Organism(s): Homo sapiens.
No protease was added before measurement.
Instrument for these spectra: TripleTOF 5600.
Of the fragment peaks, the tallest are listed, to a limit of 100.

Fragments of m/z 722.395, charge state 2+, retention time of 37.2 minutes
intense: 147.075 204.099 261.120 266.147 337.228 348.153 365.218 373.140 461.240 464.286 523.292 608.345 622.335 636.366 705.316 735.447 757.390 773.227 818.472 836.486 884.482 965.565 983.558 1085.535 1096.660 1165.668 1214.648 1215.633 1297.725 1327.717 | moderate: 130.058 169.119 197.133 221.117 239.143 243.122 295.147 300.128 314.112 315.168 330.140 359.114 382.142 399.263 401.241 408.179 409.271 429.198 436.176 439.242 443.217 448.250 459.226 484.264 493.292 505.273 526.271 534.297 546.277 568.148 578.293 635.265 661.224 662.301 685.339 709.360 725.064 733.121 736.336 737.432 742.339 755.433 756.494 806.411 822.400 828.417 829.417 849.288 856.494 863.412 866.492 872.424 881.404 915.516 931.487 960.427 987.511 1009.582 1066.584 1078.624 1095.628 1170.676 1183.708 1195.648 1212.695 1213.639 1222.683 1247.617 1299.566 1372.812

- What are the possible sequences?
  VPPAVTGITFLSGGQ (very high)

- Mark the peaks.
  147.075,y(1)+
204.099,y(2)+
261.120,y(3)+
315.168,LSGG internal
330.140,y(4)-H2O+
337.228,a(4)+
348.153,y(4)+
365.218,b(4)+
443.217,y(5)-H2O+
461.240,y(5)+
464.286,b(5)+
523.292,PPAVTG internal
709.360,y(7)+
735.447,b(8)+
818.472,b(9)-H2O+
836.486,b(9)+
983.558,b(10)+
1078.624,b(11)-H2O+
1096.660,b(11)+
1165.668,b(12)-H2O+
1222.683,b(13)-H2O+
1297.725,b(14)+

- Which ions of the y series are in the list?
  y1, y2, y3, y4, y5 and y7.

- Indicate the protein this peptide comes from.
  Fructose-bisphosphate aldolase A (ALDOA, P04075), residues 261 to 275.

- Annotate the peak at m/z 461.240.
  m/z 461.240, ion y(5)+, the last 5 residues (LSGGQ), charge 1+.